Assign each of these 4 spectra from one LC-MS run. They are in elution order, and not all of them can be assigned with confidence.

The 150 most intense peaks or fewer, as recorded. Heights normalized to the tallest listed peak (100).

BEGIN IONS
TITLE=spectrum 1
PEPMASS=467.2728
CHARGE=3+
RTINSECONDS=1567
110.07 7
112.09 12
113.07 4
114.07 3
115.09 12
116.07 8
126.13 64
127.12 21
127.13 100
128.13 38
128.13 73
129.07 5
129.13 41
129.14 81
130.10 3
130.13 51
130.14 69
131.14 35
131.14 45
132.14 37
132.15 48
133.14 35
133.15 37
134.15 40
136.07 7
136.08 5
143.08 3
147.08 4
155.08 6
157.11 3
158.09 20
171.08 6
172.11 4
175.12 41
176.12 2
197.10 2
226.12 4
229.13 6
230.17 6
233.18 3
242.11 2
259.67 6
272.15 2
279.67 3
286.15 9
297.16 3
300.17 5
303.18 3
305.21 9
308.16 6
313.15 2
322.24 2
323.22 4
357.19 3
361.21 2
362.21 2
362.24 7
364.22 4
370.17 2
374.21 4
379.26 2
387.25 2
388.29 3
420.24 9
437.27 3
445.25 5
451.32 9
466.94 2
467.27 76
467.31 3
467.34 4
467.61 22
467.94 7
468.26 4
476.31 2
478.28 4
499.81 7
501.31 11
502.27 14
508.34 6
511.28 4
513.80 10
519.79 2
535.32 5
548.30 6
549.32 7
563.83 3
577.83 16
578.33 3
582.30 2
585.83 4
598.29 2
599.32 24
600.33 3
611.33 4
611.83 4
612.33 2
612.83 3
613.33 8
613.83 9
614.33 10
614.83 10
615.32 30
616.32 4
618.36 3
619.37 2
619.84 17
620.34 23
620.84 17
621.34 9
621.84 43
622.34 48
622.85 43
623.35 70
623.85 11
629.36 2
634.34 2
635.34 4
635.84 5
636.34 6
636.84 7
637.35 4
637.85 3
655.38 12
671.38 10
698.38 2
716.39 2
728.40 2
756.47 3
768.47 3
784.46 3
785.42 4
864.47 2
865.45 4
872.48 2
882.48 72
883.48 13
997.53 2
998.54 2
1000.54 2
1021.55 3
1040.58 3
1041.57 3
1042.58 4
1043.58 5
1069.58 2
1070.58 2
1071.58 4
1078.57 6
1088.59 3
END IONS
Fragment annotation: 112.09 -> Imm-R-NH3, 126.13 -> tag reporter, 127.12 -> tag reporter, 127.13 -> tag reporter, 128.13 -> tag reporter, 128.13 -> tag reporter, 129.13 -> tag reporter, 129.14 -> tag reporter, 130.13 -> tag reporter, 130.14 -> tag reporter, 131.14 -> tag reporter, 131.14 -> tag reporter, 132.14 -> tag reporter, 132.15 -> tag reporter, 133.14 -> tag reporter, 133.15 -> tag reporter, 134.15 -> tag reporter, 157.11 -> y1-H2O, 158.09 -> y1-NH3, 175.12 -> y1, 176.12 -> y1 isotope, 229.13 -> y2-NH3, 242.11 -> int(P[Oxidation]GA), 259.67 -> b2++, 286.15 -> y3-NH3, 303.18 -> y3, 305.21 -> intact tag, 308.16 -> y7++, 313.15 -> int(P[Oxidation]GAA), 357.19 -> y4-NH3, 362.24 -> b1, 370.17 -> int(P[Oxidation]GAAG), 374.21 -> y4, 445.25 -> y5, 467.27 -> precursor+++, 467.61 -> precursor+++ isotope, 467.94 -> precursor+++ 2nd isotope, 478.28 -> b7++, 501.31 -> b2-NH3, 502.27 -> y6, 511.28 -> y11-NH3++, 513.80 -> b8++, 519.79 -> y11++, 549.32 -> b9++, 577.83 -> b10++, 578.33 -> b10++ isotope, 598.29 -> y7-NH3, 615.32 -> y7, 616.32 -> y7 isotope, 655.38 -> b4-NH3, 728.40 -> y8, 768.47 -> b5-NH3, 785.42 -> y9, 865.45 -> y10-NH3, 882.48 -> y10, 883.48 -> y10 isotope, 1021.55 -> y11-NH3
Peptide call: [TMTpro]-GRPGLP[Oxidation]GAAGAR
P(correct): 0.75
Runners-up: n/a

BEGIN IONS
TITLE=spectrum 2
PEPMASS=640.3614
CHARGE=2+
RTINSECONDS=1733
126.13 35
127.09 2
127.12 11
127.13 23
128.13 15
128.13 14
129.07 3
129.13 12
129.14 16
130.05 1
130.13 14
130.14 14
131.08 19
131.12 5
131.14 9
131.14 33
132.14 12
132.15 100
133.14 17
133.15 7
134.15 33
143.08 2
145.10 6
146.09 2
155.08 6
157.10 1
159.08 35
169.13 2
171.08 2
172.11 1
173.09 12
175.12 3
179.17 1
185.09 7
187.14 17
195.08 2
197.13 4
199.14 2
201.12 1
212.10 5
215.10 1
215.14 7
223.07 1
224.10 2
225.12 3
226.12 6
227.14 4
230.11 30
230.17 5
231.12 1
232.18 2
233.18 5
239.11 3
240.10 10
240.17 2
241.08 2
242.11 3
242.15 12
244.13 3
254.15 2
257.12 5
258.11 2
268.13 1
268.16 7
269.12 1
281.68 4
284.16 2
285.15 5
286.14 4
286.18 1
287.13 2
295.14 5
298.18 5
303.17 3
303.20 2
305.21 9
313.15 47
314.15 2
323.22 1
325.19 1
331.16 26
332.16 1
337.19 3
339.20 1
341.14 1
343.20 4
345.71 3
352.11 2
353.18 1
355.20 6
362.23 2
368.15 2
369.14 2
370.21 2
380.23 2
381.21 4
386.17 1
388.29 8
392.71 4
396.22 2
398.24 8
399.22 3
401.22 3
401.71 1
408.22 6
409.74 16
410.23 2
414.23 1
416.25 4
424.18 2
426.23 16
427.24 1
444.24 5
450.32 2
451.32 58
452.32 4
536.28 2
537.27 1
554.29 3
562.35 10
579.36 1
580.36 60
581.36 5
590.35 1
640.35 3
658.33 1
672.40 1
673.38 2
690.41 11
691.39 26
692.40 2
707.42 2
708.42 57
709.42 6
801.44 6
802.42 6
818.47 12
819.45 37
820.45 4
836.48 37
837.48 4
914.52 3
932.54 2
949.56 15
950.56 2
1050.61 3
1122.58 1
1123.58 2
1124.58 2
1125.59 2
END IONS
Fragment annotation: 126.13 -> tag reporter, 127.12 -> tag reporter, 127.13 -> tag reporter, 128.13 -> tag reporter, 128.13 -> tag reporter, 129.13 -> tag reporter, 129.14 -> tag reporter, 130.13 -> tag reporter, 130.14 -> tag reporter, 131.14 -> tag reporter, 131.14 -> tag reporter, 132.14 -> tag reporter, 132.15 -> tag reporter, 133.14 -> tag reporter, 133.15 -> tag reporter, 134.15 -> tag reporter, 143.08 -> int(AA), 145.10 -> int(AT-CO), 155.08 -> int(AT-H2O), 159.08 -> b2, 173.09 -> int(AT), 187.14 -> int(TL-CO), 197.13 -> int(TL-H2O), 212.10 -> b3-H2O, 215.14 -> int(TL), 226.12 -> int(AAT-H2O), 230.11 -> b3, 231.12 -> b3 isotope, 240.10 -> int(QE-H2O), 242.15 -> int(LQ), 244.13 -> int(AAT), 257.12 -> int(QQ), 258.11 -> int(QE), 268.16 -> int(ATL-H2O), 286.18 -> int(ATL), 303.17 -> a4, 305.21 -> intact tag, 313.15 -> b4-H2O, 314.15 -> b4-H2O isotope, 325.19 -> int(TLQ-H2O), 331.16 -> b4, 332.16 -> b4 isotope, 343.20 -> int(TLQ), 368.15 -> int(QQE-H2O), 370.21 -> int(LQQ), 386.17 -> int(QQE), 409.74 -> y4-H2O++, 410.23 -> y4-NH3++, 414.23 -> int(ATLQ), 416.25 -> a5, 426.23 -> b5-H2O, 427.24 -> b5-H2O isotope, 444.24 -> b5, 451.32 -> y1, 452.32 -> y1 isotope, 554.29 -> b6-H2O, 562.35 -> y2-H2O, 580.36 -> y2, 581.36 -> y2 isotope, 690.41 -> y3-H2O, 691.39 -> y3-NH3, 692.40 -> y3-NH3 isotope, 708.42 -> y3, 709.42 -> y3 isotope, 818.47 -> y4-H2O, 819.45 -> y4-NH3, 820.45 -> y4-NH3 isotope, 836.48 -> y4, 837.48 -> y4 isotope, 932.54 -> y5-NH3, 949.56 -> y5, 950.56 -> y5 isotope, 1050.61 -> y6
Peptide call: SAATLQQEK[TMTpro]
P(correct): 0.99
Runners-up: n/a
PTMs: a TMTpro tag on K9
Molecular formula: C48[13C]7H95N13[15N]2O19
Matched intensity: 82%
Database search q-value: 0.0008

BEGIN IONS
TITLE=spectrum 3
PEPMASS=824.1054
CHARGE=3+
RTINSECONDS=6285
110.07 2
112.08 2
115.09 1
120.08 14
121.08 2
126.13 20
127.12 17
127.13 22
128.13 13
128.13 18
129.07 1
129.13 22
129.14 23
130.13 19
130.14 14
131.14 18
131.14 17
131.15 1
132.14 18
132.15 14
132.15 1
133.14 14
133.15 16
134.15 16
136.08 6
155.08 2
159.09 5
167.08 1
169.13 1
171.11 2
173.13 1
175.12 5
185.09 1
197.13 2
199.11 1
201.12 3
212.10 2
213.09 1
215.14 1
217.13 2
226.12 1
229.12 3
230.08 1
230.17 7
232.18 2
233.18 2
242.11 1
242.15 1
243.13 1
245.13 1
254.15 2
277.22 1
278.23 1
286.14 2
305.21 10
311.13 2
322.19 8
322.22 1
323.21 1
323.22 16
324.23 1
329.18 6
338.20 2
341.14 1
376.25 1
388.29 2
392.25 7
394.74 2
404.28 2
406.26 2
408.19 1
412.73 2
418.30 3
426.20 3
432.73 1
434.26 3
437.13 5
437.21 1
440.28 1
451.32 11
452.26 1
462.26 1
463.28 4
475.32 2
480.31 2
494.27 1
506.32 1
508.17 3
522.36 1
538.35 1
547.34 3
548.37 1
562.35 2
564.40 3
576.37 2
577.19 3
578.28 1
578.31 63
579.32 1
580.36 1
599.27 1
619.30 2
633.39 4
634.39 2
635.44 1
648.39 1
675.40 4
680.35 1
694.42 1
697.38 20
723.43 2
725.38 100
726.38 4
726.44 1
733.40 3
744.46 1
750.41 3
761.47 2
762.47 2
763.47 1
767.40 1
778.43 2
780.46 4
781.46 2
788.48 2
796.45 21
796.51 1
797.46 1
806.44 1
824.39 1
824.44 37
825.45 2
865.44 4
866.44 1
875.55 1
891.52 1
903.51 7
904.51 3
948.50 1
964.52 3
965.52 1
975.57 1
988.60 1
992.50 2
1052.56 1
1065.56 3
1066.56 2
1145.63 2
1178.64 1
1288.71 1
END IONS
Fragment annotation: 120.08 -> Imm-F, 121.08 -> Imm-F isotope, 126.13 -> tag reporter, 127.12 -> tag reporter, 127.13 -> tag reporter, 128.13 -> tag reporter, 128.13 -> tag reporter, 129.13 -> tag reporter, 129.14 -> tag reporter, 130.13 -> tag reporter, 130.14 -> tag reporter, 131.14 -> tag reporter, 131.14 -> tag reporter, 131.15 -> tag reporter, 132.14 -> tag reporter, 132.15 -> tag reporter, 132.15 -> tag reporter, 133.14 -> tag reporter, 133.15 -> tag reporter, 134.15 -> tag reporter, 175.12 -> y1, 305.21 -> intact tag, 322.19 -> y2, 406.26 -> a1, 434.26 -> b1, 437.21 -> y3, 547.34 -> b2, 675.40 -> b3, 750.41 -> y6, 788.48 -> b4, 865.44 -> y7, 866.44 -> y7 isotope, 903.51 -> b5, 904.51 -> b5 isotope, 964.52 -> y8, 965.52 -> y8 isotope, 1065.56 -> y9, 1066.56 -> y9 isotope, 1145.63 -> b7, 1178.64 -> y10
Peptide call: [TMTpro]-EIQLDLEM[Oxidation]ITVN[Deamidated]TVIN[Deamidated]FR
P(correct): 0.90
Runners-up: n/a
PTMs: a TMTpro tag on the N-terminus, oxidation on M8, deamidation on N12 and deamidation on N16
Molecular formula: C103[13C]7H181N23[15N]2O36S
Matched intensity: 44%
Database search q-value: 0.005

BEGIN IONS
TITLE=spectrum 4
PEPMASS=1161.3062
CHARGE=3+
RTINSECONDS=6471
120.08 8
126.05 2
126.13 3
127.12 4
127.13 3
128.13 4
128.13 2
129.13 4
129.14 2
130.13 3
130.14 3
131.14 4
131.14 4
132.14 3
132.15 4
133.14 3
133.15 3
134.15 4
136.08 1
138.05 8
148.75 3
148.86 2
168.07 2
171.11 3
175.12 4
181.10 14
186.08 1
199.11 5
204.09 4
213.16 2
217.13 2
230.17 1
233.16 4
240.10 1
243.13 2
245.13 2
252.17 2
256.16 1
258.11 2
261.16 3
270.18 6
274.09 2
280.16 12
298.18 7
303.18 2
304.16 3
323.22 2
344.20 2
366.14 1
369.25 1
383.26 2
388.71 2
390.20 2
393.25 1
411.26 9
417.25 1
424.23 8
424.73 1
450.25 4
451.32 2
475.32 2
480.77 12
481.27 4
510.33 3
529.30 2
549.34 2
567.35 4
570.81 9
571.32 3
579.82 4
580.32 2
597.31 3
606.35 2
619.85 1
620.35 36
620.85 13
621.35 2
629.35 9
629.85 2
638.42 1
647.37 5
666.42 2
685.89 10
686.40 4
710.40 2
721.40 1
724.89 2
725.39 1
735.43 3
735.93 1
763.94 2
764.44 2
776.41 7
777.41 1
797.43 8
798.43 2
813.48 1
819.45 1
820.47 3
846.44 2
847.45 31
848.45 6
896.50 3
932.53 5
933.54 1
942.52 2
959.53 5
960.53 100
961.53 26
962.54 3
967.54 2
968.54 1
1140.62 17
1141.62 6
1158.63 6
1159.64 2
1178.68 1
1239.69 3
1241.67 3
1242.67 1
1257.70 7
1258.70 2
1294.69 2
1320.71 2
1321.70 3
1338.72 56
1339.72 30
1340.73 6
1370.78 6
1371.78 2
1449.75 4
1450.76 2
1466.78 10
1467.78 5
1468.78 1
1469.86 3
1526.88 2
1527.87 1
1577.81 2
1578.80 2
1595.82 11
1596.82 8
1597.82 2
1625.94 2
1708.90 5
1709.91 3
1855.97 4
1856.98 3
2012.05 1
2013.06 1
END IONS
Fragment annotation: 120.08 -> Imm-F, 126.13 -> tag reporter, 127.12 -> tag reporter, 127.13 -> tag reporter, 128.13 -> tag reporter, 128.13 -> tag reporter, 129.13 -> tag reporter, 129.14 -> tag reporter, 130.13 -> tag reporter, 130.14 -> tag reporter, 131.14 -> tag reporter, 131.14 -> tag reporter, 132.14 -> tag reporter, 132.15 -> tag reporter, 133.14 -> tag reporter, 133.15 -> tag reporter, 134.15 -> tag reporter, 171.11 -> int(IG), 175.12 -> y1, 181.10 -> int(PT-H2O), 199.11 -> int(PT), 213.16 -> int(VL), 217.13 -> int(PF-CO), 233.16 -> int(FI-CO), 240.10 -> int(EQ-H2O), 243.13 -> int(IE), 245.13 -> int(PF), 256.16 -> int(VGV), 258.11 -> int(EQ), 261.16 -> int(FI), 270.18 -> int(LVG), 280.16 -> int(PTV-H2O), 298.18 -> int(PTV), 303.18 -> y2, 304.16 -> int(GVF), 344.20 -> int(PFV), 369.25 -> int(VLVG), 390.20 -> int(FIE), 411.26 -> int(LPTV), 417.25 -> int(GVFI), 450.25 -> y3, 475.32 -> b2, 510.33 -> int(PTVLV), 567.35 -> int(PTVLVG), 570.81 -> y9++, 571.32 -> y9++ isotope, 597.31 -> y4, 629.35 -> b4-H2O, 647.37 -> b4, 710.40 -> y5, 724.89 -> y12-H2O++, 725.39 -> y12-H2O++ isotope, 776.41 -> b5, 777.41 -> b5 isotope, 797.43 -> y6, 798.43 -> y6 isotope, 819.45 -> a6, 846.44 -> y14-NH3++, 847.45 -> b6, 848.45 -> b6 isotope, 896.50 -> y7, 932.53 -> a7, 933.54 -> a7 isotope, 942.52 -> b7-H2O, 960.53 -> b7, 961.53 -> b7 isotope, 962.54 -> b7 2nd isotope, 1140.62 -> y9, 1141.62 -> y9 isotope, 1158.63 -> b9, 1159.64 -> b9 isotope, 1239.69 -> b10-H2O, 1241.67 -> y10, 1242.67 -> y10 isotope, 1257.70 -> b10, 1258.70 -> b10 isotope, 1320.71 -> y11-H2O, 1321.70 -> y11-NH3, 1338.72 -> y11, 1339.72 -> y11 isotope, 1340.73 -> y11 2nd isotope, 1370.78 -> b11, 1371.78 -> b11 isotope, 1449.75 -> y12-NH3, 1450.76 -> y12-NH3 isotope, 1466.78 -> y12, 1467.78 -> y12 isotope, 1468.78 -> y12 2nd isotope, 1469.86 -> b12, 1526.88 -> b13, 1527.87 -> b13 isotope, 1577.81 -> y13-H2O, 1578.80 -> y13-H2O isotope, 1595.82 -> y13, 1596.82 -> y13 isotope, 1597.82 -> y13 2nd isotope, 1625.94 -> b14, 1708.90 -> y14, 1709.91 -> y14 isotope, 1855.97 -> y15, 1856.98 -> y15 isotope, 2012.05 -> y17, 2013.06 -> y17 isotope
Peptide call: [TMTpro]-GIGDEALPTVLVGVFIEQPTPFVSLFFQR as its M+1 isotope
P(correct): 0.99
Runners-up: n/a
PTMs: a TMTpro tag on the N-terminus
Molecular formula: C159[13C]7H255N35[15N]2O44
Matched intensity: 78%
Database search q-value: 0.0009

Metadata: Sample origin: Homo sapiens. Proteolysis: trypsin. Instrument: Orbitrap Exploris 480; fragmentation: HCD.